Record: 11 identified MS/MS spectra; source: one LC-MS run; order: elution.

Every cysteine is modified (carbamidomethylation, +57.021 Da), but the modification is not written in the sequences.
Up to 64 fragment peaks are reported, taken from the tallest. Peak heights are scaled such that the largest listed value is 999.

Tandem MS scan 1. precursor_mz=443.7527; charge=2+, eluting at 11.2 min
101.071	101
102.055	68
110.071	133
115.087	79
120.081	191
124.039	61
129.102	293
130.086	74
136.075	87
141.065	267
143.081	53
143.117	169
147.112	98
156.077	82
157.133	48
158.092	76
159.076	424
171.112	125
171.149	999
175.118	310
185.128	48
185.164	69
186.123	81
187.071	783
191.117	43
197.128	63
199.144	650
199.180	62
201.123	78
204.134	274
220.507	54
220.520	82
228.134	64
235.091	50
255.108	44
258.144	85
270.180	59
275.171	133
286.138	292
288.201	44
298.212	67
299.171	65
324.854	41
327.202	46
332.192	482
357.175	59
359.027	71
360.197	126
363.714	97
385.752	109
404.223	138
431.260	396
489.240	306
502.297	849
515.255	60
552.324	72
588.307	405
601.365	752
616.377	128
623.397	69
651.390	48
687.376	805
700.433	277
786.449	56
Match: GEVVAVGAGK
Estimated confidence: 0.99
What each peak is:
101.071	101	?
102.055	68	immonium E
110.071	133	?
115.087	79	?
120.081	191	?
124.039	61	?
129.102	293	y1-H2O
130.086	74	y1-NH3
136.075	87	?
141.065	267	?
143.081	53	?
143.117	169	?
147.112	98	y1
156.077	82	?
157.133	48	?
158.092	76	?
159.076	424	a2
171.112	125	?
171.149	999	?
175.118	310	?
185.128	48	?
185.164	69	?
186.123	81	y2-H2O
187.071	783	b2
191.117	43	?
197.128	63	?
199.144	650	?
199.180	62	?
201.123	78	?
204.134	274	y2
220.507	54	?
220.520	82	?
228.134	64	internal-AVG
235.091	50	?
255.108	44	?
258.144	85	a3
270.180	59	internal-VVA
275.171	133	y3
286.138	292	b3
288.201	44	?
298.212	67	?
299.171	65	internal-AVGA
324.854	41	?
327.202	46	internal-VAVG
332.192	482	y4
357.175	59	?
359.027	71	?
360.197	126	?
363.714	97	?
385.752	109	?
404.223	138	?
431.260	396	y5
489.240	306	?
502.297	849	y6
515.255	60	?
552.324	72	?
588.307	405	?
601.365	752	y7
616.377	128	?
623.397	69	?
651.390	48	?
687.376	805	?
700.433	277	y8
786.449	56	?

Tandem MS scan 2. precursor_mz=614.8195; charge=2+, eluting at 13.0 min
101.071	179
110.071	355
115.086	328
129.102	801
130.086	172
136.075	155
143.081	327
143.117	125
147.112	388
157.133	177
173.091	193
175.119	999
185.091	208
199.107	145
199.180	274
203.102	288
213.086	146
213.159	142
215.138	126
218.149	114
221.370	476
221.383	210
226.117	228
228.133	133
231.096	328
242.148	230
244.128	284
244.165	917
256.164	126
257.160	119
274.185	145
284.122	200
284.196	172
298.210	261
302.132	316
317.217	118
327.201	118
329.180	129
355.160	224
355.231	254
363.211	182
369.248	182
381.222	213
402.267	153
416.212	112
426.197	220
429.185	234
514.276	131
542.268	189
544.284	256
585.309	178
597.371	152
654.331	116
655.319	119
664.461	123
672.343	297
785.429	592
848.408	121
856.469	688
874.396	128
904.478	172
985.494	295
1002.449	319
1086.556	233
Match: AATEALQYHPK
Estimated confidence: 0.99
What each peak is:
101.071	179	immonium Q
110.071	355	immonium H
115.086	328	a2
129.102	801	y1-H2O
130.086	172	y1-NH3
136.075	155	immonium Y
143.081	327	b2
143.117	125	?
147.112	388	y1
157.133	177	?
173.091	193	?
175.119	999	?
185.091	208	?
199.107	145	?
199.180	274	?
203.102	288	?
213.086	146	?
213.159	142	?
215.138	126	?
218.149	114	?
221.370	476	?
221.383	210	?
226.117	228	b3-H2O
228.133	133	?
231.096	328	?
242.148	230	?
244.128	284	b3
244.165	917	y2
256.164	126	?
257.160	119	?
274.185	145	?
284.122	200	internal-ATE-H2O
284.196	172	?
298.210	261	?
302.132	316	internal-ATE
317.217	118	?
327.201	118	?
329.180	129	?
355.160	224	b4-H2O
355.231	254	?
363.211	182	y3-H2O
369.248	182	?
381.222	213	y3
402.267	153	?
416.212	112	?
426.197	220	b5-H2O
429.185	234	internal-QYH
514.276	131	?
542.268	189	internal-LQYH
544.284	256	y4
585.309	178	?
597.371	152	?
654.331	116	?
655.319	119	y5-NH3
664.461	123	?
672.343	297	y5
785.429	592	y6
848.408	121	b8
856.469	688	y7
874.396	128	?
904.478	172	?
985.494	295	y8
1002.449	319	?
1086.556	233	y9

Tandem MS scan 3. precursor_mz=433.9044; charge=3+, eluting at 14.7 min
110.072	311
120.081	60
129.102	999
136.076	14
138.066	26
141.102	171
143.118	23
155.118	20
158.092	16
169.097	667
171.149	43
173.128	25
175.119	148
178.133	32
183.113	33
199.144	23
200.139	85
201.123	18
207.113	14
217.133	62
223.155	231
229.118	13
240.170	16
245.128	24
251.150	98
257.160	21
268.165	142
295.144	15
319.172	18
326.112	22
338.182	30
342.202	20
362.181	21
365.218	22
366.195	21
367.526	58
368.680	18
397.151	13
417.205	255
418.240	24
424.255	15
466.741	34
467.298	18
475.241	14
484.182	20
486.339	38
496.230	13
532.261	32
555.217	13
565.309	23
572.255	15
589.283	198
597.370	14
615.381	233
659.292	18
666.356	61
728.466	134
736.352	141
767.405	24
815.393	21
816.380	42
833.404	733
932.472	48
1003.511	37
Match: AKPAVPFGGHYR
Estimated confidence: 0.98
What each peak is:
110.072	311	immonium H
120.081	60	immonium F
129.102	999	?
136.076	14	immonium Y
138.066	26	?
141.102	171	?
143.118	23	?
155.118	20	?
158.092	16	y1-NH3
169.097	667	?
171.149	43	?
173.128	25	?
175.119	148	y1
178.133	32	?
183.113	33	b2-NH3
199.144	23	?
200.139	85	b2
201.123	18	?
207.113	14	?
217.133	62	?
223.155	231	?
229.118	13	?
240.170	16	?
245.128	24	?
251.150	98	?
257.160	21	?
268.165	142	internal-PAV
295.144	15	y5^2
319.172	18	?
326.112	22	?
338.182	30	y2
342.202	20	?
362.181	21	?
365.218	22	internal-PAVP
366.195	21	?
367.526	58	y10^3
368.680	18	y6^2
397.151	13	?
417.205	255	y7^2
418.240	24	?
424.255	15	?
466.741	34	y8^2
467.298	18	b5
475.241	14	y3
484.182	20	?
486.339	38	?
496.230	13	internal-PFGGH
532.261	32	y4
555.217	13	?
565.309	23	?
572.255	15	y5-NH3
589.283	198	y5
597.370	14	?
615.381	233	?
659.292	18	internal-PFGGHY
666.356	61	?
728.466	134	?
736.352	141	y6
767.405	24	?
815.393	21	?
816.380	42	y7-NH3
833.404	733	y7
932.472	48	y8
1003.511	37	y9

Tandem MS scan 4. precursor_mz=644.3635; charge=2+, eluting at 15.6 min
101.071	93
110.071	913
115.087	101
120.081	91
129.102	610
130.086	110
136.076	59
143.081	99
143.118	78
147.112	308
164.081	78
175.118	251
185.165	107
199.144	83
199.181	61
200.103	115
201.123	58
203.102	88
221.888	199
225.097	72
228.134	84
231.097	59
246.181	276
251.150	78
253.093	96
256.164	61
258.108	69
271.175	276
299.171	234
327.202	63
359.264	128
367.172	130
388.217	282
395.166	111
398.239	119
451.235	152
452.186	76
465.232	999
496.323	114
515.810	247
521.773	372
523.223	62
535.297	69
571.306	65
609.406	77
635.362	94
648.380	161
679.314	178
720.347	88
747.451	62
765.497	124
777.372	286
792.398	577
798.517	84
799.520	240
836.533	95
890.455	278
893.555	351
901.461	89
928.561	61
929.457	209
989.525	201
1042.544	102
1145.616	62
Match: AADHGAGVLHIVK
Estimated confidence: 0.99
What each peak is:
101.071	93	?
110.071	913	immonium H
115.087	101	a2
120.081	91	?
129.102	610	y1-H2O
130.086	110	y1-NH3
136.076	59	?
143.081	99	b2
143.118	78	?
147.112	308	y1
164.081	78	?
175.118	251	?
185.165	107	?
199.144	83	?
199.181	61	?
200.103	115	?
201.123	58	?
203.102	88	?
221.888	199	?
225.097	72	internal-DH-CO
228.134	84	internal-AGV
231.097	59	?
246.181	276	y2
251.150	78	internal-LH
253.093	96	internal-DH
256.164	61	?
258.108	69	b3
271.175	276	?
299.171	234	?
327.202	63	?
359.264	128	y3
367.172	130	a4
388.217	282	?
395.166	111	b4
398.239	119	?
451.235	152	?
452.186	76	b5
465.232	999	b10^2
496.323	114	y4
515.810	247	y10^2
521.773	372	b11^2
523.223	62	b6
535.297	69	?
571.306	65	b12^2
609.406	77	y5
635.362	94	?
648.380	161	?
679.314	178	b8
720.347	88	?
747.451	62	?
765.497	124	y7
777.372	286	?
792.398	577	b9
798.517	84	?
799.520	240	?
836.533	95	y8
890.455	278	?
893.555	351	y9
901.461	89	a10
928.561	61	?
929.457	209	b10
989.525	201	?
1042.544	102	b11
1145.616	62	?

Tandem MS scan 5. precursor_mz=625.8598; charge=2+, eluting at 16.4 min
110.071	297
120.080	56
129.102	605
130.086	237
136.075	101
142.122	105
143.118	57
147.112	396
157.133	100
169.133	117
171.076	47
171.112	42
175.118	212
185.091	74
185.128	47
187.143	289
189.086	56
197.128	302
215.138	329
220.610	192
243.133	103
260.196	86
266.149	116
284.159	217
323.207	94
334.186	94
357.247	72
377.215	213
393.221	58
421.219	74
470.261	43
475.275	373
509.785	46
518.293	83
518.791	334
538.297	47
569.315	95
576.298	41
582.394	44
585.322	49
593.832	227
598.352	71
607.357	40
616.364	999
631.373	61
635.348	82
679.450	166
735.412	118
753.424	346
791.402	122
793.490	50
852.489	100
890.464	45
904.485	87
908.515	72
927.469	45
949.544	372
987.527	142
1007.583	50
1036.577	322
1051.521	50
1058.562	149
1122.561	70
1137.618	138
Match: ITSPVHPGTTLK
Estimated confidence: 0.99
What each peak is:
110.071	297	immonium H
120.080	56	?
129.102	605	y1-H2O
130.086	237	y1-NH3
136.075	101	?
142.122	105	?
143.118	57	?
147.112	396	y1
157.133	100	?
169.133	117	?
171.076	47	internal-TS-H2O
171.112	42	?
175.118	212	?
185.091	74	internal-SP
185.128	47	?
187.143	289	a2
189.086	56	internal-TS
197.128	302	b2-H2O
215.138	329	b2
220.610	192	?
243.133	103	?
260.196	86	y2
266.149	116	?
284.159	217	b3-H2O
323.207	94	?
334.186	94	internal-PVH
357.247	72	?
377.215	213	y7^2
393.221	58	?
421.219	74	internal-SPVH
470.261	43	internal-PGTTL
475.275	373	y9^2
509.785	46	y10-H2O^2
518.293	83	?
518.791	334	y10^2
538.297	47	?
569.315	95	y11^2
576.298	41	?
582.394	44	?
585.322	49	?
593.832	227	?
598.352	71	y6-H2O
607.357	40	a6
616.364	999	y6
631.373	61	?
635.348	82	b6
679.450	166	?
735.412	118	y7-H2O
753.424	346	y7
791.402	122	?
793.490	50	?
852.489	100	y8
890.464	45	b9
904.485	87	?
908.515	72	?
927.469	45	?
949.544	372	y9
987.527	142	?
1007.583	50	?
1036.577	322	y10
1051.521	50	?
1058.562	149	?
1122.561	70	?
1137.618	138	y11

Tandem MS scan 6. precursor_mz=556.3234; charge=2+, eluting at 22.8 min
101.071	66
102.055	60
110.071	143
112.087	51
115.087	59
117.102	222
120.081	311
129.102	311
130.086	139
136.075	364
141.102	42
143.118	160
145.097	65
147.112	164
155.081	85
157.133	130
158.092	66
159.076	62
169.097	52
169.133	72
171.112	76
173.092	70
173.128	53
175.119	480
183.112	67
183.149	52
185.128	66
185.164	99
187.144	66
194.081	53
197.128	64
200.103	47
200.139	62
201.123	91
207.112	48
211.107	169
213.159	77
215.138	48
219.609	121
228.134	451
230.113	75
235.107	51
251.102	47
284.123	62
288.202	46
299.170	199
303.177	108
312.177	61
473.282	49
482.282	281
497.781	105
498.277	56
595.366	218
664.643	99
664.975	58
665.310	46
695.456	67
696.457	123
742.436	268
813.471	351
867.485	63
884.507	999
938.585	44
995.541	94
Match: VQAAFIGLHR
Estimated confidence: 0.99
What each peak is:
101.071	66	immonium Q
102.055	60	?
110.071	143	immonium H
112.087	51	immonium R-NH3
115.087	59	?
117.102	222	?
120.081	311	immonium F
129.102	311	?
130.086	139	?
136.075	364	?
141.102	42	?
143.118	160	internal-IG-CO
145.097	65	?
147.112	164	?
155.081	85	?
157.133	130	?
158.092	66	y1-NH3
159.076	62	?
169.097	52	?
169.133	72	?
171.112	76	internal-IG
173.092	70	?
173.128	53	?
175.119	480	y1
183.112	67	?
183.149	52	?
185.128	66	?
185.164	99	?
187.144	66	?
194.081	53	?
197.128	64	?
200.103	47	internal-QA
200.139	62	a2
201.123	91	?
207.112	48	?
211.107	169	b2-NH3
213.159	77	?
215.138	48	?
219.609	121	?
228.134	451	b2
230.113	75	?
235.107	51	?
251.102	47	?
284.123	62	?
288.202	46	?
299.170	199	b3
303.177	108	?
312.177	61	y2
473.282	49	?
482.282	281	y4
497.781	105	?
498.277	56	y9-NH3^2
595.366	218	y5
664.643	99	?
664.975	58	?
665.310	46	?
695.456	67	?
696.457	123	?
742.436	268	y6
813.471	351	y7
867.485	63	y8-NH3
884.507	999	y8
938.585	44	?
995.541	94	y9-NH3

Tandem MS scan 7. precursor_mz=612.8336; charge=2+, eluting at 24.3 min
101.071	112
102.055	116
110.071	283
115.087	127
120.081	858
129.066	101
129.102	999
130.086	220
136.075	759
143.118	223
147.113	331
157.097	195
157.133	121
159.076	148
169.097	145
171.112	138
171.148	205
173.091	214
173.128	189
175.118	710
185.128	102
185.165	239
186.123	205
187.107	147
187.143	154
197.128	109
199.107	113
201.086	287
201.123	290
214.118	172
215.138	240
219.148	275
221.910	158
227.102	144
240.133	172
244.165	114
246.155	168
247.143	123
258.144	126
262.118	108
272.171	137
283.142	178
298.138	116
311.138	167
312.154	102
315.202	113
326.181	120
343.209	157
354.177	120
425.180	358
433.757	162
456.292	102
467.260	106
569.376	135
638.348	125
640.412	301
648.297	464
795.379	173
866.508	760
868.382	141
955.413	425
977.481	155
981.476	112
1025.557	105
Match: AEGTPEAIIPAR
Estimated confidence: 0.99
What each peak is:
101.071	112	?
102.055	116	immonium E
110.071	283	?
115.087	127	?
120.081	858	?
129.066	101	?
129.102	999	?
130.086	220	?
136.075	759	?
143.118	223	?
147.113	331	?
157.097	195	?
157.133	121	?
159.076	148	?
169.097	145	?
171.112	138	?
171.148	205	?
173.091	214	a2
173.128	189	?
175.118	710	y1
185.128	102	?
185.165	239	?
186.123	205	?
187.107	147	?
187.143	154	?
197.128	109	?
199.107	113	?
201.086	287	b2
201.123	290	?
214.118	172	?
215.138	240	?
219.148	275	?
221.910	158	?
227.102	144	?
240.133	172	?
244.165	114	?
246.155	168	y2
247.143	123	?
258.144	126	?
262.118	108	?
272.171	137	?
283.142	178	?
298.138	116	internal-PEA
311.138	167	?
312.154	102	?
315.202	113	?
326.181	120	y3-NH3
343.209	157	y3
354.177	120	?
425.180	358	?
433.757	162	y8^2
456.292	102	y4
467.260	106	?
569.376	135	y5
638.348	125	?
640.412	301	y6
648.297	464	?
795.379	173	?
866.508	760	y8
868.382	141	?
955.413	425	?
977.481	155	?
981.476	112	?
1025.557	105	?

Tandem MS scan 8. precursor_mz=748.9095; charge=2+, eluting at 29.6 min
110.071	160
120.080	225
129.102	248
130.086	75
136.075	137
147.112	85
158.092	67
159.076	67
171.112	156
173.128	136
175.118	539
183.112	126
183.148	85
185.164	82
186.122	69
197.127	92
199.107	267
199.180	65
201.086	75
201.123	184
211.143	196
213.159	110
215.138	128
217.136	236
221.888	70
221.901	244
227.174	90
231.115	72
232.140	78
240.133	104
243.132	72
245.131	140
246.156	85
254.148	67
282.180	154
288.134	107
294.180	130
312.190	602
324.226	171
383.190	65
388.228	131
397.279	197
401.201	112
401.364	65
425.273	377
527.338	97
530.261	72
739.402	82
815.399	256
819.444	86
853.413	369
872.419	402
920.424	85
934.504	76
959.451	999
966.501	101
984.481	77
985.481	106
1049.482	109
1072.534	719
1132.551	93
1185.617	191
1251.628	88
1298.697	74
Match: TPLIISGPASGDVNR
Estimated confidence: 0.99
What each peak is:
110.071	160	?
120.080	225	?
129.102	248	?
130.086	75	?
136.075	137	?
147.112	85	?
158.092	67	y1-NH3
159.076	67	internal-AS
171.112	156	a2
173.128	136	internal-IS-CO
175.118	539	y1
183.112	126	internal-IS-H2O
183.148	85	internal-PL-CO
185.164	82	?
186.122	69	?
197.127	92	?
199.107	267	b2
199.180	65	internal-LI-CO
201.086	75	?
201.123	184	internal-IS
211.143	196	internal-PL
213.159	110	?
215.138	128	?
217.136	236	?
221.888	70	?
221.901	244	?
227.174	90	internal-LI
231.115	72	?
232.140	78	?
240.133	104	?
243.132	72	?
245.131	140	?
246.156	85	?
254.148	67	?
282.180	154	?
288.134	107	?
294.180	130	b3-H2O
312.190	602	b3
324.226	171	internal-PLI
383.190	65	?
388.228	131	y3
397.279	197	a4
401.201	112	?
401.364	65	?
425.273	377	b4
527.338	97	?
530.261	72	?
739.402	82	?
815.399	256	y8
819.444	86	?
853.413	369	?
872.419	402	y9
920.424	85	?
934.504	76	?
959.451	999	y10
966.501	101	?
984.481	77	?
985.481	106	?
1049.482	109	?
1072.534	719	y11
1132.551	93	?
1185.617	191	y12
1251.628	88	?
1298.697	74	y13

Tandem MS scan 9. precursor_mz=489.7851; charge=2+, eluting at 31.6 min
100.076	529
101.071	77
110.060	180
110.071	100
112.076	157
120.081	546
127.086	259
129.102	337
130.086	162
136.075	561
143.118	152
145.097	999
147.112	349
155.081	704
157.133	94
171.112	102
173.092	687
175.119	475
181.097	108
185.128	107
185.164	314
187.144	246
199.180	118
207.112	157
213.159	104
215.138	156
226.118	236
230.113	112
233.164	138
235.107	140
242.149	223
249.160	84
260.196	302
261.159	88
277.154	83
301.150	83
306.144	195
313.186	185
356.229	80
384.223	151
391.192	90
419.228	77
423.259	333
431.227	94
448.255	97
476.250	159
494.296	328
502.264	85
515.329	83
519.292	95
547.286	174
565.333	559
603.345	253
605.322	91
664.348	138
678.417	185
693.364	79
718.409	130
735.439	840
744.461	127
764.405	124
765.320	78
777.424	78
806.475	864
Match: ATAGLAAYLK
Estimated confidence: 0.99
What each peak is:
100.076	529	?
101.071	77	?
110.060	180	?
110.071	100	?
112.076	157	?
120.081	546	?
127.086	259	?
129.102	337	y1-H2O
130.086	162	y1-NH3
136.075	561	immonium Y
143.118	152	internal-GL-CO
145.097	999	a2
147.112	349	y1
155.081	704	b2-H2O
157.133	94	internal-LA-CO
171.112	102	internal-GL
173.092	687	b2
175.119	475	?
181.097	108	?
185.128	107	internal-LA
185.164	314	?
187.144	246	?
199.180	118	?
207.112	157	internal-AY-CO
213.159	104	?
215.138	156	?
226.118	236	b3-H2O
230.113	112	internal-TAG
233.164	138	?
235.107	140	internal-AY
242.149	223	internal-AGL
249.160	84	internal-YL-CO
260.196	302	y2
261.159	88	?
277.154	83	internal-YL
301.150	83	b4
306.144	195	internal-AAY
313.186	185	internal-AGLA
356.229	80	?
384.223	151	?
391.192	90	?
419.228	77	internal-LAAY
423.259	333	y3
431.227	94	?
448.255	97	?
476.250	159	?
494.296	328	y4
502.264	85	?
515.329	83	?
519.292	95	?
547.286	174	?
565.333	559	y5
603.345	253	?
605.322	91	?
664.348	138	?
678.417	185	y6
693.364	79	?
718.409	130	y7-NH3
735.439	840	y7
744.461	127	?
764.405	124	?
765.320	78	?
777.424	78	?
806.475	864	y8

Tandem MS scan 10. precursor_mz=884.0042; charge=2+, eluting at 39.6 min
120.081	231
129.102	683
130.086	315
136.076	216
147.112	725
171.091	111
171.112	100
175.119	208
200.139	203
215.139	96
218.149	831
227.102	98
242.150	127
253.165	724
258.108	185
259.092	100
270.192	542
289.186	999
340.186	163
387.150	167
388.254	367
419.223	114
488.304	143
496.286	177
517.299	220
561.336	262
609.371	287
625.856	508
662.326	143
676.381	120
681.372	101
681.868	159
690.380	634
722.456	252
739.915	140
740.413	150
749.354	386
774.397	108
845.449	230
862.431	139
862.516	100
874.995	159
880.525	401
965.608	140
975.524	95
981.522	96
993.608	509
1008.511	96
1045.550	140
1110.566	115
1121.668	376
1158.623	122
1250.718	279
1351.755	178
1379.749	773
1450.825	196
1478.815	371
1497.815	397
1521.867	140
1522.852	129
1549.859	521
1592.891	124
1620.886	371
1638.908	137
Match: LRPEILGTIQEEVAAK
Estimated confidence: 0.99
What each peak is:
120.081	231	?
129.102	683	y1-H2O
130.086	315	y1-NH3
136.076	216	?
147.112	725	y1
171.091	111	?
171.112	100	internal-LG
175.119	208	?
200.139	203	y2-H2O
215.139	96	internal-TI
218.149	831	y2
227.102	98	internal-PE
242.150	127	internal-IQ
253.165	724	b2-NH3
258.108	185	internal-QE
259.092	100	internal-EE
270.192	542	b2
289.186	999	y3
340.186	163	internal-PEI
387.150	167	internal-QEE
388.254	367	y4
419.223	114	?
488.304	143	b9-H2O^2
496.286	177	b4
517.299	220	y5
561.336	262	b10^2
609.371	287	b5
625.856	508	b11^2
662.326	143	?
676.381	120	?
681.372	101	b12-H2O^2
681.868	159	b12-NH3^2
690.380	634	b12^2
722.456	252	b6
739.915	140	b13^2
740.413	150	y14-H2O^2
749.354	386	?
774.397	108	y7
845.449	230	?
862.431	139	?
862.516	100	b8-H2O
874.995	159	precursor-H2O^2
880.525	401	b8
965.608	140	a9
975.524	95	?
981.522	96	?
993.608	509	b9
1008.511	96	?
1045.550	140	y10
1110.566	115	?
1121.668	376	b10
1158.623	122	y11
1250.718	279	b11
1351.755	178	a12
1379.749	773	b12
1450.825	196	a13
1478.815	371	b13
1497.815	397	y14
1521.867	140	a14
1522.852	129	?
1549.859	521	b14
1592.891	124	a15
1620.886	371	b15
1638.908	137	?

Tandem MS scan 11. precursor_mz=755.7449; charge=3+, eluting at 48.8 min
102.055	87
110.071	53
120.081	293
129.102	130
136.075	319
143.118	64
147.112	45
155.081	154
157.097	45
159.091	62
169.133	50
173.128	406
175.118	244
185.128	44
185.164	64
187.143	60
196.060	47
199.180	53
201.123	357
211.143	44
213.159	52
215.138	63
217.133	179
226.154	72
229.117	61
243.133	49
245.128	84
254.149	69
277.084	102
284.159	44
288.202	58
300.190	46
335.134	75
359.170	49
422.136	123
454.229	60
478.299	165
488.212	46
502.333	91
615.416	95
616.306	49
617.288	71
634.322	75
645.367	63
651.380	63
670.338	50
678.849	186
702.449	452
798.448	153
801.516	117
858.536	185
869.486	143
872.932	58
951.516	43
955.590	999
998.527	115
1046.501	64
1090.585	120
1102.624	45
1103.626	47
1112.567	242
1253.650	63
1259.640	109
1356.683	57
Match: SLVGNYVTSLEM[Oxidation]PGVSITLLR
Estimated confidence: 0.99
What each peak is:
102.055	87	immonium E
110.071	53	?
120.081	293	?
129.102	130	internal-VG-CO
136.075	319	immonium Y
143.118	64	?
147.112	45	?
155.081	154	internal-PG
157.097	45	internal-VG
159.091	62	?
169.133	50	?
173.128	406	a2
175.118	244	y1
185.128	44	?
185.164	64	internal-LV-CO
187.143	60	internal-IT-CO
196.060	47	?
199.180	53	?
201.123	357	b2
211.143	44	?
213.159	52	internal-LV
215.138	63	internal-IT
217.133	179	?
226.154	72	?
229.117	61	?
243.133	49	internal-LE
245.128	84	?
254.149	69	internal-PGV
277.084	102	internal-EM[Oxidation]
284.159	44	?
288.202	58	y2
300.190	46	b3
335.134	75	internal-GNY
359.170	49	?
422.136	123	?
454.229	60	b5-NH3
478.299	165	y9^2
488.212	46	?
502.333	91	y4
615.416	95	y5
616.306	49	b6-H2O
617.288	71	b6-NH3
634.322	75	b6
645.367	63	?
651.380	63	?
670.338	50	?
678.849	186	?
702.449	452	y6
798.448	153	?
801.516	117	y7
858.536	185	y8
869.486	143	?
872.932	58	?
951.516	43	?
955.590	999	y9
998.527	115	?
1046.501	64	?
1090.585	120	?
1102.624	45	y10
1103.626	47	y10 isotope
1112.567	242	?
1253.650	63	?
1259.640	109	?
1356.683	57	?

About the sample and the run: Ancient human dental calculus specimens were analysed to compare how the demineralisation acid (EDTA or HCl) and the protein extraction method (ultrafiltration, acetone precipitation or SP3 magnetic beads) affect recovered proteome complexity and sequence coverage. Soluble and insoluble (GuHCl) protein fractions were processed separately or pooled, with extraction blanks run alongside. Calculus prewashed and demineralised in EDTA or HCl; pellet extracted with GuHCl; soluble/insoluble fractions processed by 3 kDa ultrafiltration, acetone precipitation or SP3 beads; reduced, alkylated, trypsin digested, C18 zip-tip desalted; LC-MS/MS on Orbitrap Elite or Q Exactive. Conditions of this sample: organism: Homo sapiens; material: ancient dental calculus; protein fraction: insoluble (GuHCl). Enzymatic digestion was performed using trypsin.